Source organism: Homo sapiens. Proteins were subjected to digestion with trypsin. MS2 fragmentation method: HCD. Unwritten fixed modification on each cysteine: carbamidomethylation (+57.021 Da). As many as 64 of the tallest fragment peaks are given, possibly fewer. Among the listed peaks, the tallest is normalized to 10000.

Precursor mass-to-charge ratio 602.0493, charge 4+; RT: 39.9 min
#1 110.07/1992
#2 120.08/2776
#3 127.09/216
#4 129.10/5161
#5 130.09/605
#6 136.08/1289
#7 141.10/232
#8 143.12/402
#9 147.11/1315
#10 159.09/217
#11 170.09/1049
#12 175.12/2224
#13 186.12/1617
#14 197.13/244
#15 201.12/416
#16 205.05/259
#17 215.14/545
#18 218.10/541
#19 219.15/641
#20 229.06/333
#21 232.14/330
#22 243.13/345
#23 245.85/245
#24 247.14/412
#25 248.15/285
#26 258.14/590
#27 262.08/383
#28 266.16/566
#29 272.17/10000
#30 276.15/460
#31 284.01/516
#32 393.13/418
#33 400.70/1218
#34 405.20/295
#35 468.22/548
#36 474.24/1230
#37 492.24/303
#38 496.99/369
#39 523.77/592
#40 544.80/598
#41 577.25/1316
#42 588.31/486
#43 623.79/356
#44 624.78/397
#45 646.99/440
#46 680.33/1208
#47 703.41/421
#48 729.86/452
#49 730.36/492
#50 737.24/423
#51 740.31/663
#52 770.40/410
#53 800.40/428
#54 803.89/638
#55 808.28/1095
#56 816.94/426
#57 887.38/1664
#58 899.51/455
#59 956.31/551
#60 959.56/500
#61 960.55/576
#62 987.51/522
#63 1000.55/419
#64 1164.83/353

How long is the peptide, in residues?
21 residues in total.

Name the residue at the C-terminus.
The residue is lysine (K).

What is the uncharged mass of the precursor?
Taking the proton mass 1.00728 off the m/z and then multiplying by 4 gives 2404.168 Da.

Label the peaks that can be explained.
- 147.11: y1
- 276.15: y2
- 405.20: y3
- 577.25: y5
- 740.31: y6
- 887.38: y7
- 623.79: y11²⁺
- 680.33: y12²⁺
- 729.86: y13²⁺
- 266.16: b2
- 468.22: b4
- 800.40: b7
- 400.70: b7²⁺
- 474.24: b8²⁺
- 523.77: b9²⁺
- 129.10: y1-H2O
- 130.09: y1-NH3
- 258.14: y2-H2O
- 248.15: b2-H2O
- 110.07: Imm-H
- 120.08: Imm-F
- 136.08: Imm-Y
- 730.36: y13²⁺ 13C

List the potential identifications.
1) HKSDFGKFVLSSGKFYGDEEK	very high, 99%

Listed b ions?
b2, b4, b7, b8 and b9.

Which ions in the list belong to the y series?
y1, y2, y3, y5, y6, y7, y11, y12 and y13.